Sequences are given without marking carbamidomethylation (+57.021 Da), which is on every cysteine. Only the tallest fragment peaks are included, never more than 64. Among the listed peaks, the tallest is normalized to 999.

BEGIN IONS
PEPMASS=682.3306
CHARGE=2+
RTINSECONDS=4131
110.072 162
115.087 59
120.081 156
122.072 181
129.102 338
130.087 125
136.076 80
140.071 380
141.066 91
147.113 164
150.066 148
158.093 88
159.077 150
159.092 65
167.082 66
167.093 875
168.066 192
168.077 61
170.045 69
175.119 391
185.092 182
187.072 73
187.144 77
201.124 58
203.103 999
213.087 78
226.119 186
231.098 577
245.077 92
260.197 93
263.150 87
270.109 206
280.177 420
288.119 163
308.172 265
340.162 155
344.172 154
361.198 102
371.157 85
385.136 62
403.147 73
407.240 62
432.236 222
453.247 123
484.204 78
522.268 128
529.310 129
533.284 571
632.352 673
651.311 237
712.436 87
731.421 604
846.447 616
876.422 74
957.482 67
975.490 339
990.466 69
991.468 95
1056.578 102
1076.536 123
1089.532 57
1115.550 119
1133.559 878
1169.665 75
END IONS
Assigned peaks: 141.066 (int(GT-H2O)) | 158.093 (y1-NH3) | 159.077 (int(GT)) | 159.092 (immonium W) | 175.119 (y1) | 187.072 (int(EG)) | 201.124 (int(VT)) | 203.103 (a2) | 213.087 (b2-H2O) | 231.098 (b2) | 245.077 (int(ED)) | 270.109 (b3-H2O) | 288.119 (b3) | 344.172 (y2-NH3) | 361.198 (y2) | 371.157 (b4-H2O) | 403.147 (int(GTED)) | 432.236 (y3) | 533.284 (y4) | 632.352 (y5) | 731.421 (y6) | 846.447 (y7) | 957.482 (y8-H2O) | 975.490 (y8) | 1076.536 (y9) | 1115.550 (y10-H2O) | 1133.559 (y10)
Best hit: TEGTEDVVTAWR
ID confidence: confident, 99%
Next best: none
Modified residues: none; Formula: C58H90N16O22; Precursor mass error: +3.7 ppm; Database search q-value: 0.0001; Measured neutral mass: 1362.647 Da; Residues the ladder does not order: T1-E2

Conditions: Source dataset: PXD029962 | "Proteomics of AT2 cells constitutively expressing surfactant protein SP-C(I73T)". Organism of origin: Mus musculus. The sample: strain: C57BL/6J; material: isolated lung alveolar type 2 cells; genotype: Sftpc I73T knock-in (I73T/CreERT). The proteins were cleaved with trypsin. How were the spectra acquired? On Q Exactive HF, using HCD.